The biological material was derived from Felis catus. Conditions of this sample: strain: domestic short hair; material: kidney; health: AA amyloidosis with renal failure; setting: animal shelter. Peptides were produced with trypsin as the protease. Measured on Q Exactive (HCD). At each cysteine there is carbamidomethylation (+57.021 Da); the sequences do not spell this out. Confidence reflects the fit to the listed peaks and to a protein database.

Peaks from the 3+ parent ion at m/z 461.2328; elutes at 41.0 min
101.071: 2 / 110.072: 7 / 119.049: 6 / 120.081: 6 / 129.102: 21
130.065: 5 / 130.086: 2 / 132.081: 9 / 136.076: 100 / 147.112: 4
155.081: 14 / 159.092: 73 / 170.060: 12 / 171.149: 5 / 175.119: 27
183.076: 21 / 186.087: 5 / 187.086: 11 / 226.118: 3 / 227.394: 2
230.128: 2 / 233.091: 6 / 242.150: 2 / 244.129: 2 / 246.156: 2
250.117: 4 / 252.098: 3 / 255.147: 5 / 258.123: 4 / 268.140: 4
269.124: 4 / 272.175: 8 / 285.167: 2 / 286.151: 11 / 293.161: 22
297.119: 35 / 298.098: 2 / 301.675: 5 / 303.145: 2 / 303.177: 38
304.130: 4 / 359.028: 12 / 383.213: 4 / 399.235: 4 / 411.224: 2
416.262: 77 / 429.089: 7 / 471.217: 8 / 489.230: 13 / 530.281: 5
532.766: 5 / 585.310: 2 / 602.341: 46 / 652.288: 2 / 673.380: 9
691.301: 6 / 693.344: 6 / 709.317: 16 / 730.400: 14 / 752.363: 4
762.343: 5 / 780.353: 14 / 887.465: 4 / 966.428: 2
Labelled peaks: 175.119: y1 +R, 303.177: y2 +Q, 416.262: y3 +I, 602.341: y4 +W, 301.675: y4(2+), 673.380: y5 +A, 730.400: y6 +G, 489.230: b5, 652.288: b6 +Y, 709.317: b7 +G, 780.353: b8 +A, 966.428: b9 +W, 285.167: y2-18, 286.151: y2-17, 399.235: y3-17, 585.310: y4-17, 293.161: y4-17(2+), 471.217: b5-18, 691.301: b7-18, 762.343: b8-18, 230.128: AW-28 internal, 242.150: IQ internal, 258.123: AW internal, 101.071: imm Q, 136.076: imm Y, 159.092: imm W
Assignment: KTDGSYGAWIQR [98%]
Monoisotopic mass: 1380.6786 Da | Explained intensity: 66% | Bond coverage: 7 of 11 | From protein: C4a anaphylatoxin (A0ABI7YU38) | Protein positions: 1165-1176 | Species: Felis catus | Observed mass: 1380.677 Da